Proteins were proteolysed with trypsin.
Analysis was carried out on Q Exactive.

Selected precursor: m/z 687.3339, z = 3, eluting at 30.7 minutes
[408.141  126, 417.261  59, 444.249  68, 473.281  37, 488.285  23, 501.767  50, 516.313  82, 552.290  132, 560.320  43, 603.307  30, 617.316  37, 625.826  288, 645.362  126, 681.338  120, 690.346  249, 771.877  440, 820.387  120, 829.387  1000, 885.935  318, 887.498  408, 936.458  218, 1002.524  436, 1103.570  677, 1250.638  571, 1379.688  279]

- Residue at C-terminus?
  The residue is arginine (R).

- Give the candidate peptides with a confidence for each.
  TSTIDYEFTDGGKEVELR
ID confidence: 99%

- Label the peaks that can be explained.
  516.313 (y4), 645.362 (y5 +E), 887.498 (y8 +GGK), 444.249 (y8++), 1002.524 (y9 +D), 501.767 (y9++), 1103.570 (y10 +T), 552.290 (y10++), 1250.638 (y11 +F), 625.826 (y11++), 1379.688 (y12 +E), 690.346 (y12++), 771.877 (y13++ +Y), 829.387 (y14++ +D), 885.935 (y15++ +I), 936.458 (y16++ +T), 617.316 (y11-NH3++), 820.387 (y14-H2O++), 681.338 (prec-H2O+++), 408.141 (int(DYE))

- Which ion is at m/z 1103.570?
  At m/z 1103.570 the ion is y10, which denotes the last 10 residues (TDGGKEVELR), charge 1+.